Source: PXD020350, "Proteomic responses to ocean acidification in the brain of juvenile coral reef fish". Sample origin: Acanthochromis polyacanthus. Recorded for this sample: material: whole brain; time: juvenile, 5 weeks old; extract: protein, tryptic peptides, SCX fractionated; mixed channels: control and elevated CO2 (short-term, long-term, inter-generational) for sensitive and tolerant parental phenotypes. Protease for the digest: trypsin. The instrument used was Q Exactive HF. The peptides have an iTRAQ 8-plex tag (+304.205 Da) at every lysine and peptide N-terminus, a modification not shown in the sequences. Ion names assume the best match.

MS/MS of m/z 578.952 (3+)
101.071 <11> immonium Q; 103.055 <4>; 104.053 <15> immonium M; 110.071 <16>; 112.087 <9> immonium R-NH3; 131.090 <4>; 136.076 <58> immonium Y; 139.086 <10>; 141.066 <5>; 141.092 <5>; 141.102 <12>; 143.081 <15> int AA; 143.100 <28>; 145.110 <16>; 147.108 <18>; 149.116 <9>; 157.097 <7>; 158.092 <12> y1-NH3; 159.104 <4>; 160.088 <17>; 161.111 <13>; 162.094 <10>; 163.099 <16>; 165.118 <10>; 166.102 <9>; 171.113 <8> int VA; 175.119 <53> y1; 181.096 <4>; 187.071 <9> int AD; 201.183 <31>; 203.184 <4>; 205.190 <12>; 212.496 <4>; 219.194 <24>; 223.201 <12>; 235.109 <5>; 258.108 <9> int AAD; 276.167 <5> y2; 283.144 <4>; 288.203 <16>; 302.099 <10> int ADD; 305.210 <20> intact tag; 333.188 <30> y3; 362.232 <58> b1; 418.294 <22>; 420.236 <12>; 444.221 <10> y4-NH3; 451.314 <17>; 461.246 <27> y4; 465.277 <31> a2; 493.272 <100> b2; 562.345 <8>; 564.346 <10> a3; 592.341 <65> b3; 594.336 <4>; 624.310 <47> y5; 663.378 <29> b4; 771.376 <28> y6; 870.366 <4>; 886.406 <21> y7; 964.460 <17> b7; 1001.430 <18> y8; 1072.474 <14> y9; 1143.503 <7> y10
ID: GMVAADDFYQGTR [99%]
Molecular formula: C68[13C]7H115N20[15N]O24S
Calculated monoisotopic mass: 1733.8350 Da
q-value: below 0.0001
Source protein: Dihydropyrimidinase-related protein 2 (A0A3Q1EW07)
Measured neutral mass: 1733.834 Da
Residues the ladder does not order: none